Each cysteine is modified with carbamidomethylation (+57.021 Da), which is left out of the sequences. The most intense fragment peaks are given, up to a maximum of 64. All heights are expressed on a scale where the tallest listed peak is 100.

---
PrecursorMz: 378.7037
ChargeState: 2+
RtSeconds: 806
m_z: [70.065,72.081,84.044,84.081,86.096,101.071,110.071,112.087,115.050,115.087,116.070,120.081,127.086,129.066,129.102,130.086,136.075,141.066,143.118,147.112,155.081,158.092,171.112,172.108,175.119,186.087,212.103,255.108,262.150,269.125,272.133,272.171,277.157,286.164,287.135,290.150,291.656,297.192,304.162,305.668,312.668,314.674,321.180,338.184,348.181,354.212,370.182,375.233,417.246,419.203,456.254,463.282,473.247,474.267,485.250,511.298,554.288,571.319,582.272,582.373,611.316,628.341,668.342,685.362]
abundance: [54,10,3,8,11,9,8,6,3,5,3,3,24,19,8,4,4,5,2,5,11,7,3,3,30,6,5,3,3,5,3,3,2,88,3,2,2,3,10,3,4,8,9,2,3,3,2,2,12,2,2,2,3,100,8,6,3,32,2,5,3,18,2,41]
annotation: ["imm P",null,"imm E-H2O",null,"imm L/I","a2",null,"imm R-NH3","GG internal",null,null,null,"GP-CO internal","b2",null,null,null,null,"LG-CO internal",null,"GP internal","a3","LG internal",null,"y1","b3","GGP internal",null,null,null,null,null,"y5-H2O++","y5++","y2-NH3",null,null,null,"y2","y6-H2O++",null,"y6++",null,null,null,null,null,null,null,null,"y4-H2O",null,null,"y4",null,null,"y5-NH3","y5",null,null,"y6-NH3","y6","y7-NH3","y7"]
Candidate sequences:
1. AGGPLGER, probability 0.95
PTMs: none
Calculated mass: 755.3926 Da
Error: +0.3 ppm
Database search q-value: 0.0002
Protein's organism: Toxoplasma gondii
Residues the ladder does not order: L5-G6

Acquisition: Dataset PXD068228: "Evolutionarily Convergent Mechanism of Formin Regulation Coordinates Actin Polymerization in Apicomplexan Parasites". The sample under study is from Toxoplasma gondii ME49. Recorded for this sample: strain: ME49; extract: in-gel tryptic digest. Cleaved with trypsin. Spectrometer: Orbitrap Eclipse.